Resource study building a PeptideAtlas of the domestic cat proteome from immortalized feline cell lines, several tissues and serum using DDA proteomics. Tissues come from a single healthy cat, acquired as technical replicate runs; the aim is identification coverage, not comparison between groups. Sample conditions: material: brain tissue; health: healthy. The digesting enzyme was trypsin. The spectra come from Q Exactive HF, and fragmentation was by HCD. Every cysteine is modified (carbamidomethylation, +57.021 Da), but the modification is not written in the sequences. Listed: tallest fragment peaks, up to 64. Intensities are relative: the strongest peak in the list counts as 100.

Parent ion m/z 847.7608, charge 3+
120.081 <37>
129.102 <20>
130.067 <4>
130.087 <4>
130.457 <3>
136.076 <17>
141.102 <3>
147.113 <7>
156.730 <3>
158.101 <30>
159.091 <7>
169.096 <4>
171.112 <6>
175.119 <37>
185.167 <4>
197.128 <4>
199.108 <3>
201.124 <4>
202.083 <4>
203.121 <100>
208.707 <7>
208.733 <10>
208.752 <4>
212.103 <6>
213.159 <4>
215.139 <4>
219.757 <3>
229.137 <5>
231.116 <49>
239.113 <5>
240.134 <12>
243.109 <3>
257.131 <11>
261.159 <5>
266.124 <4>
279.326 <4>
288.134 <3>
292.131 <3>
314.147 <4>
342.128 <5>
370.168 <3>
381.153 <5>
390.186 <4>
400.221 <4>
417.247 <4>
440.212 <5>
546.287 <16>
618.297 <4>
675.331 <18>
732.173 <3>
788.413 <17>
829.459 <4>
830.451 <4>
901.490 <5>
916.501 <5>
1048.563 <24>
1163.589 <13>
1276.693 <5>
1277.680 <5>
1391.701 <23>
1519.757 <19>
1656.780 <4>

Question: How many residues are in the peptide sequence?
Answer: The peptide is 22 residues long.

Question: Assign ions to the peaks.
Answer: 175.119 [y1], 417.247 [y3], 546.287 [y4], 675.331 [y5], 788.413 [y6], 901.490 [y7], 1048.563 [y8], 1163.589 [y9], 1391.701 [y11], 1519.757 [y12], 231.116 [b2], 400.221 [y3-NH3], 203.121 [a2], 141.102 [int PA-CO], 169.096 [int PA], 201.124 [int IS], 202.083 [int SN], 212.103 [int NP], 213.159 [int VI], 239.113 [int TH], 240.134 [int PAA], 261.159 [int FL], 266.124 [int HQ], 370.168 [int SNPA], 381.153 [int HQD], 120.081 [imm(F)]

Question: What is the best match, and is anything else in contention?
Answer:
* MVISNPAATHQDIDFLIEEIER (almost certain, 99%)

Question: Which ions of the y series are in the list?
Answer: y1, y3, y4, y5, y6, y7, y8, y9, y11 and y12.

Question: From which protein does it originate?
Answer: Glutamate decarboxylase 2 (GAD2, A0ABI7YK01), residues 559 to 580.

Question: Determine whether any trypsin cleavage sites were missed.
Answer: Missed sites: 0.

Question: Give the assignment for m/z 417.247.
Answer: m/z 417.247: y3, the last 3 residues (IER), charge 1+.